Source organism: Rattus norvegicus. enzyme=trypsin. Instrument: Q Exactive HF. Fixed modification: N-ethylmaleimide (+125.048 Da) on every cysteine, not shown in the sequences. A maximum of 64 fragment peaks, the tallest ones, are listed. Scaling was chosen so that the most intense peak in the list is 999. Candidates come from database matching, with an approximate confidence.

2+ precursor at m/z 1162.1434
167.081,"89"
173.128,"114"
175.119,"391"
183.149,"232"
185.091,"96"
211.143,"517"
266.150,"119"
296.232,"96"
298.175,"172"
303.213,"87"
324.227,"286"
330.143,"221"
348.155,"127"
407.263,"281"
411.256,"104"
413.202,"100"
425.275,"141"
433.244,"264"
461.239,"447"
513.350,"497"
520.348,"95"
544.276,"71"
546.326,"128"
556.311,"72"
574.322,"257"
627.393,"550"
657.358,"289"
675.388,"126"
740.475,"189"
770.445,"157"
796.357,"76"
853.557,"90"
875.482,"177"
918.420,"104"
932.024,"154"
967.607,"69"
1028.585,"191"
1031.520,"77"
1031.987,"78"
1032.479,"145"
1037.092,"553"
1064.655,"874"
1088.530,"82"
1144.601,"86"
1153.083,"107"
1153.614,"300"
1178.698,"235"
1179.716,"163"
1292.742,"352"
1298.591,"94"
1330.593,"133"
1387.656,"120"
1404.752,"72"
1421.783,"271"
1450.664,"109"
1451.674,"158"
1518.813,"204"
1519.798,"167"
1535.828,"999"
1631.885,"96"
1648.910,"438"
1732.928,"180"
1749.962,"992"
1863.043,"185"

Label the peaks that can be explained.
y(1) +R 175.119, y(2) +K 303.213, y(4) +PI 513.350, y(5) +N 627.393, y(6) +I 740.475, y(7) +L 853.557, y(8) +N 967.607, y(9) +P 1064.655, y(10) +N 1178.698, y(11) +N 1292.742, y(12) +E 1421.783, y(13) +N 1535.828, y(14) +I 1648.910, y(15) +T 1749.962, y(15)²⁺ 875.482, y(16) +I 1863.043, y(16)²⁺ 932.024, y(18)²⁺ +PL 1037.092, b(3) +YSP 348.155, b(4) +L 461.239, b(5) +I 574.322, y(12)-NH3 1404.752, y(14)-NH3 1631.885, y(15)-NH3 1732.928, y(18)-NH3²⁺ 1028.585, b(3)-H2O 330.143, b(5)-H2O 556.311, b(6)-H2O 657.358, b(7)-H2O 770.445, a(4) 433.244, a(5) 546.326, int(SP-H2O) 167.081, int(PL-CO) 183.149, int(SP) 185.091, int(PL) 211.143, int(SPL) 298.175, int(PLI) 324.227, int(PLIT) 425.275

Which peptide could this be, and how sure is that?
1. YSPLITINENNPNLINPIKR | very strong